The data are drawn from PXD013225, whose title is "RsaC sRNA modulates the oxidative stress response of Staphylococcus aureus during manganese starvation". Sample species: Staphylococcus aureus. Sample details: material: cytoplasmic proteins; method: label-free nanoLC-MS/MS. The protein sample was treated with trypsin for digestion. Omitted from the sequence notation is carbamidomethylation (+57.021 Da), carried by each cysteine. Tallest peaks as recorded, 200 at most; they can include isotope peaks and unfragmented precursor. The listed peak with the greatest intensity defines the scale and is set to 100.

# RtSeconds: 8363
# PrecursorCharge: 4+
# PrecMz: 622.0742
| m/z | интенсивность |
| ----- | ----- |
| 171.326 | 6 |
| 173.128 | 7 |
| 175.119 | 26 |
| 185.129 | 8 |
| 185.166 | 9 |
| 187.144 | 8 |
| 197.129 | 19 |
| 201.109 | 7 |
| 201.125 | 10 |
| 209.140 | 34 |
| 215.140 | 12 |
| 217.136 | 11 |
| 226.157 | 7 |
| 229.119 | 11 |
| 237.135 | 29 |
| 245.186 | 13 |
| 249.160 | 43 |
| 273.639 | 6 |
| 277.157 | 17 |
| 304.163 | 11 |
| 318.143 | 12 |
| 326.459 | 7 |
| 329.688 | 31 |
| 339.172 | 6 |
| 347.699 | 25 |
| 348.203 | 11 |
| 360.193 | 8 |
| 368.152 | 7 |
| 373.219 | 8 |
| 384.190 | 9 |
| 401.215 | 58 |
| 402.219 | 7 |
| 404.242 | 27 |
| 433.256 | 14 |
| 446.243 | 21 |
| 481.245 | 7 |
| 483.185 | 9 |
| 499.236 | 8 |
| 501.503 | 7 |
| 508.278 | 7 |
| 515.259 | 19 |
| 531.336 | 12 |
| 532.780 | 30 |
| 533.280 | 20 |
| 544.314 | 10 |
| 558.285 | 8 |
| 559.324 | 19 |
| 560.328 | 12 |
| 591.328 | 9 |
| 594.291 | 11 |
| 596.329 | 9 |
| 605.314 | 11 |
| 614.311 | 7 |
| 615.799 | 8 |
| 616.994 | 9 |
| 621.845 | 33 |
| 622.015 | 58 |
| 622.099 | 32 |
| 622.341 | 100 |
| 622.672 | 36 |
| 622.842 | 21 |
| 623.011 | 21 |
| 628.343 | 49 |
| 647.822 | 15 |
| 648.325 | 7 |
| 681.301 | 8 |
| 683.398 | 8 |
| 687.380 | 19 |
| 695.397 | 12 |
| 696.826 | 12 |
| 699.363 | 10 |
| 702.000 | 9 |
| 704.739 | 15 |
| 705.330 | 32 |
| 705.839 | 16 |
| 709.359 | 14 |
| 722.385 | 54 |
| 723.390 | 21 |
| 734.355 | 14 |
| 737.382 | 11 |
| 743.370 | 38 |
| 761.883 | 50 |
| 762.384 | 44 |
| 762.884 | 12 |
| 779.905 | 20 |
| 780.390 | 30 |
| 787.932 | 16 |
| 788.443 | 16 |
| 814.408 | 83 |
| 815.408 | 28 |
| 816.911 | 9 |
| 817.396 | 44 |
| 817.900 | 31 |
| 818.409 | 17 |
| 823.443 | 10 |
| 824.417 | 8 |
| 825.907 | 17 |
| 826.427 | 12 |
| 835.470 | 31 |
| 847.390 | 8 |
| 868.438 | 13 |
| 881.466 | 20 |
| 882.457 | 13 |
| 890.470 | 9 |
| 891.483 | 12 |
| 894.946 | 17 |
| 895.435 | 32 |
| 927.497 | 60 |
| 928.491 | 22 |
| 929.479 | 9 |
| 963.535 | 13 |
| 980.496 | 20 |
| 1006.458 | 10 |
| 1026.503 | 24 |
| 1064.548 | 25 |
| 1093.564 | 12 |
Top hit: YLKGPYLQLDTEHLADLNPER
Confidence: very high
Not ruled out: none found
Chemical formula: C112H173N29O35; Theoretical neutral mass: 2484.2649 Da; Explained intensity: 48%; Bonds covered: 16 of 20; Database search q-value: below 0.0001
Peak assignments: 175.119 y1, 185.129 int LA, 201.109 y3++, 201.125 int LD-CO, 229.119 int LD, 249.160 a2, 277.157 b2, 304.163 y2, 384.190 y3-NH3, 401.215 y3, 402.219 y3 isotope, 446.243 int KGPY, 481.245 int TEHL, 483.185 int DTEH, 515.259 y4, 532.780 y9++, 533.280 y9++ isotope, 559.324 b5, 560.328 b5 isotope, 596.329 b10++, 628.343 y5, 647.822 y11++, 648.325 y11++ isotope, 696.826 y12-NH3++, 705.330 y12++, 722.385 b6, 723.390 b6 isotope, 743.370 y6, 761.883 y13++, 762.384 y13++ isotope, 762.884 y13++ 2nd isotope, 779.905 b13++, 814.408 y7, 815.408 y7 isotope, 816.911 y14-H2O++, 817.396 y14-NH3++, 817.900 y14-NH3++ isotope, 818.409 y14-NH3++ 2nd isotope, 825.907 y14++, 835.470 b7, 882.457 y15++, 927.497 y8, 929.479 b16++, 963.535 b8, 1064.548 y9